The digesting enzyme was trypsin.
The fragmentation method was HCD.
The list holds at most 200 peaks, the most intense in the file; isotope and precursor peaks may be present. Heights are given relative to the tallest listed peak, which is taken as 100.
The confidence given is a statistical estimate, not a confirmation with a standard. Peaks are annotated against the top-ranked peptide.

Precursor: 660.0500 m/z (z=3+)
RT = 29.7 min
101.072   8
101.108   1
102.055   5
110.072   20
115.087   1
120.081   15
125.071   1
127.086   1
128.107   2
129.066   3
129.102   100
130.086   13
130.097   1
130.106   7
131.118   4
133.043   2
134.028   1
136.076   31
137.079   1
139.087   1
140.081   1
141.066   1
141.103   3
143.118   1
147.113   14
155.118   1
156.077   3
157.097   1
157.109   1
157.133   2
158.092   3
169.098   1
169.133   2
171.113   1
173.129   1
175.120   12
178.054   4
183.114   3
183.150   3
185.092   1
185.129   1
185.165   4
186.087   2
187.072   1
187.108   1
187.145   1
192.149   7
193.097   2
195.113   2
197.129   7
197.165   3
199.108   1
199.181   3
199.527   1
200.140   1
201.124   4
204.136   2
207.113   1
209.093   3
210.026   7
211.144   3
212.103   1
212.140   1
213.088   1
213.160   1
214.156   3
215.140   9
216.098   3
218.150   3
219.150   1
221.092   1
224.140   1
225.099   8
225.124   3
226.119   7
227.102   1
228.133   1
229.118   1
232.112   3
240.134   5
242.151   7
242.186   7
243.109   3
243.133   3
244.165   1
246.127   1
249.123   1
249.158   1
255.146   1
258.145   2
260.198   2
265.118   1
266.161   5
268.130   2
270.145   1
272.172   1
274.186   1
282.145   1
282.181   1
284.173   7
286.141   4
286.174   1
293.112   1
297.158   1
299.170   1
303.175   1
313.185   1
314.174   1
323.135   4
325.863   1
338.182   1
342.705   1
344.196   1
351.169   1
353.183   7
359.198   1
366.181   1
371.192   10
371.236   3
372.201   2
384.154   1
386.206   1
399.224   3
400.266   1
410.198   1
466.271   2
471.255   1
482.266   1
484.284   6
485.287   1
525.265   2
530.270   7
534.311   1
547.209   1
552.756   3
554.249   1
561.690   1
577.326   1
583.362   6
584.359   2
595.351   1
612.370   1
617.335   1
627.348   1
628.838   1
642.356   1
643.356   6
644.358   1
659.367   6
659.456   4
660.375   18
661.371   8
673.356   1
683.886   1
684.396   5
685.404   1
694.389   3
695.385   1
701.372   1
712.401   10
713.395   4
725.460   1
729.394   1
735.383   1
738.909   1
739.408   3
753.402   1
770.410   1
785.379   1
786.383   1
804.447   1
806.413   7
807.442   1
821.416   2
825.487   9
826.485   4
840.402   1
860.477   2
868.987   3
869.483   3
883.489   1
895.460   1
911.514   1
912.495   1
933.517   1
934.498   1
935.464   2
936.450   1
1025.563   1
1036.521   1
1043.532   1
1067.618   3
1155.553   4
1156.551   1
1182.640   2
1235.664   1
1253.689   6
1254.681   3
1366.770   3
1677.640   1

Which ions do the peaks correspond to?
101.072: Imm-Q; 101.108: Imm-K; 102.055: Imm-E; 110.072: Imm-H; 129.102: y1-H2O; 130.086: y1-NH3; 130.106: y1-H2O+i; 147.113: y1; 242.186: b2; 266.161: y2-H2O; 284.173: y2; 313.185: internal-QLA; 338.182: internal-ISH; 353.183: internal-ELQ-H2O; 371.192: internal-ELQ; 371.236: b3; 466.271: y4-H2O; 471.255: internal-DNKL; 484.284: y4; 485.287: y4+i; 534.311: y9²⁺; 577.326: b10²⁺; 583.362: y5; 595.351: b5-NH3; 612.370: b5; 627.348: y11²⁺; 683.886: y12²⁺; 694.389: y6-H2O; 712.401: y6; 725.460: b6; 738.909: y13-H2O²⁺; 739.408: b13-NH3²⁺; 804.447: y14²⁺; 825.487: y7; 826.485: y7+i; 860.477: y15-NH3²⁺; 868.987: y15²⁺; 869.483: y15²⁺+i; 911.514: b8; 1025.563: b9; 1067.618: y9; 1182.640: y10; 1235.664: y11-H2O; 1253.689: y11; 1366.770: y12

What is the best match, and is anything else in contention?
{"IKELQLADNKLEVISHK": "very high"}

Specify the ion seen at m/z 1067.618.
m/z 1067.618 is labelled y9, which refers to the last 9 residues (NKLEVISHK), charge 1+.